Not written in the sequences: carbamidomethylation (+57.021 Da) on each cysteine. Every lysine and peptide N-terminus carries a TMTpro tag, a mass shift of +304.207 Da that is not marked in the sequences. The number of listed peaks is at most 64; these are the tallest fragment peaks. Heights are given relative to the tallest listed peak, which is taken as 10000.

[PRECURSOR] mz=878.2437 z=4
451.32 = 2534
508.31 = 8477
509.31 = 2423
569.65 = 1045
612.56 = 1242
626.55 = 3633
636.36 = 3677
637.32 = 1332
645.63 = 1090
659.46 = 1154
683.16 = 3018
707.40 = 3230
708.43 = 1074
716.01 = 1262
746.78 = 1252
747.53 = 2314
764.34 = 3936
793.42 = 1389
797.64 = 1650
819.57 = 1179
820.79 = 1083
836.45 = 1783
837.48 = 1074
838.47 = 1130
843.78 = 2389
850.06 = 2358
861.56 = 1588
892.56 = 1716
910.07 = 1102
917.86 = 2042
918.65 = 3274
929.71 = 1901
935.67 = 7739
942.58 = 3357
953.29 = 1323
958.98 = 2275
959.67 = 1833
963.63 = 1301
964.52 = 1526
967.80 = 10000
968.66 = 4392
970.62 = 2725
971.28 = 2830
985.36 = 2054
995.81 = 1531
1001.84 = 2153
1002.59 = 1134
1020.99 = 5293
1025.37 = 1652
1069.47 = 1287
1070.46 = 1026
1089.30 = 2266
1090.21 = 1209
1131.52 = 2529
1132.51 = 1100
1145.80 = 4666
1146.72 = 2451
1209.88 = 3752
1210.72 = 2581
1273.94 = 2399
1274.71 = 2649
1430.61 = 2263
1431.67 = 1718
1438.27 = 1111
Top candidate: EVLHNQLLLQTQLVDQLQQQEAQGK 0.99
Mods: only the fixed ones
Theoretical neutral mass: 3508.9499 Da
Bond coverage: 15 of 24
From protein: Golgin subfamily A member 2 (GOLGA2, Q08379)
Protein positions: 634-658
Observed mass: 3508.946 Da
Residues whose order the peaks leave open: E1-L8, Q10-T11, D15-Q16
Peak labels: y1+ at 451.32, y2+ at 508.31, y2+ iso1 at 509.31, b8++ at 626.55, y3+ at 636.36, y3+ iso1 at 637.32, b9++ at 683.16, y4+ at 707.40, y4+ iso1 at 708.43, b11++ at 797.64, y5+ at 836.45, y5+ iso1 at 837.48, y12++ at 838.47, b12++ at 861.56, y6+ at 964.52, b14++ at 967.80, b15++ or b6+ at 1025.37, b16++ at 1089.30, b17++ at 1145.80, b18++ at 1209.88, b19++ at 1273.94, b22++ at 1438.27

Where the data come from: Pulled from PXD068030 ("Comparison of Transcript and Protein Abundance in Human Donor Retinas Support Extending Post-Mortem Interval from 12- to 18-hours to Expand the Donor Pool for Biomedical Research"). The sample under study is from Homo sapiens. Recorded for this sample: material: retina (macular punch inferior to fovea); mixed in multiplex: post-mortem interval 12 h and 18 h, 7 donors; fraction: high pH fraction 31% acetonitrile. Protease: trypsin. Mass spectrometer: Orbitrap Eclipse. Fragmentation method: CID. Expect fragment mass errors of up to 0.5 m/z.